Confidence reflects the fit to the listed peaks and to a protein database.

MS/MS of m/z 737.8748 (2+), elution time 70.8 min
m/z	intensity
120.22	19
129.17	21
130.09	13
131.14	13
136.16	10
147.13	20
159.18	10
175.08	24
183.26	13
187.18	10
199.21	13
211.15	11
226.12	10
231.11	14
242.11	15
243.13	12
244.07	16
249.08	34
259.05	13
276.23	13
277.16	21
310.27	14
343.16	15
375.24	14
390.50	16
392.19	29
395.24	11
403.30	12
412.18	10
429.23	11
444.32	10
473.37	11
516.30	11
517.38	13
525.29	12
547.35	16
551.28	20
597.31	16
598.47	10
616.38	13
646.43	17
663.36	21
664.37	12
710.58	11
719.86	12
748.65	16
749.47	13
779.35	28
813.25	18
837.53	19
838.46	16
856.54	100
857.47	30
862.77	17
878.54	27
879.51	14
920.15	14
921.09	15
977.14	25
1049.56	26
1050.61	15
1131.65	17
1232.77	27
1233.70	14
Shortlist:
1. FEDAGVPIVGDDIK (prob. 99%)
Modified residues: none; Molecular formula: C66H103N15O23; Theoretical neutral mass: 1473.7351 Da; Mass error: -0.1 ppm; Matched intensity: 27%; Backbone bonds with an ion: 7 of 13; Source protein: Inositol-3-phosphate synthase (ino1, A0R7G6); Protein's organism: Mycolicibacterium smegmatis
Annotated peaks: y1-H2O (129.17); y1 (147.13); a2 (249.08); b2 (277.16); y3 (375.24); b3 (392.19); y5 (547.35); y6 (646.43); y8 (856.54); y8 13C (857.47)

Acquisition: The specimen is from Mycolicibacterium smegmatis. Recorded for this sample: material: whole cells; medium: Middlebrook 7H9; time: mid-exponential phase (OD600 0.8); genotype: wild type. Enzyme used for proteolysis: trypsin. Run on Orbitrap Fusion. Fragment tolerance: 0.5 m/z.